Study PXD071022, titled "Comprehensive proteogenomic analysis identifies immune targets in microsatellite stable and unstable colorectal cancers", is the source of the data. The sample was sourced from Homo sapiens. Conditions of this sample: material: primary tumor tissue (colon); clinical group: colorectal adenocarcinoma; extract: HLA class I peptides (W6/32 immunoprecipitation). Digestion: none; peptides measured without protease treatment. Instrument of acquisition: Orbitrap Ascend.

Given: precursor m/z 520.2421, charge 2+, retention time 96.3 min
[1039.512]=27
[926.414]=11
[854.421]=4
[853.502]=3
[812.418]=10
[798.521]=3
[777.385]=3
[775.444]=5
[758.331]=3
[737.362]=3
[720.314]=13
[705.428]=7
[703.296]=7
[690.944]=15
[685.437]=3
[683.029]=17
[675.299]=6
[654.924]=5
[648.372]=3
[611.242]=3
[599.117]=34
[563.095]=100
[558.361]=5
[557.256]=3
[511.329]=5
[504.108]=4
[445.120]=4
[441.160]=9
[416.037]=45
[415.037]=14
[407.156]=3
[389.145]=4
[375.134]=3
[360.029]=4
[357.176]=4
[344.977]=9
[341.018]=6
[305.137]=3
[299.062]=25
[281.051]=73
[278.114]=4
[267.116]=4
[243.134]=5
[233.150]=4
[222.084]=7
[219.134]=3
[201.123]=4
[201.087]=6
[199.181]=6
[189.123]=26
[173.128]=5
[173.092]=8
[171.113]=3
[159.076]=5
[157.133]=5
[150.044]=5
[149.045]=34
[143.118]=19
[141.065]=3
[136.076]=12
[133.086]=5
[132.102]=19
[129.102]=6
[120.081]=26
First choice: AELENYMGL (prob. 0.90)
Elemental formula: C45H70N10O16S
Calculated monoisotopic mass: 1038.4692 Da
Matched intensity: 13%
Backbone bonds with an ion: 5 of 8
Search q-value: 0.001
Source protein: Syntenin-2 (SDCBP2, Q9H190)
Organism: Homo sapiens
Marked peaks:
m/z 132.102: y1
m/z 136.076: Imm-Y
m/z 171.113: y2-H2O
m/z 173.092: a2
m/z 189.123: y2
m/z 201.087: b2
m/z 557.256: b5
m/z 703.296: b6-NH3
m/z 720.314: b6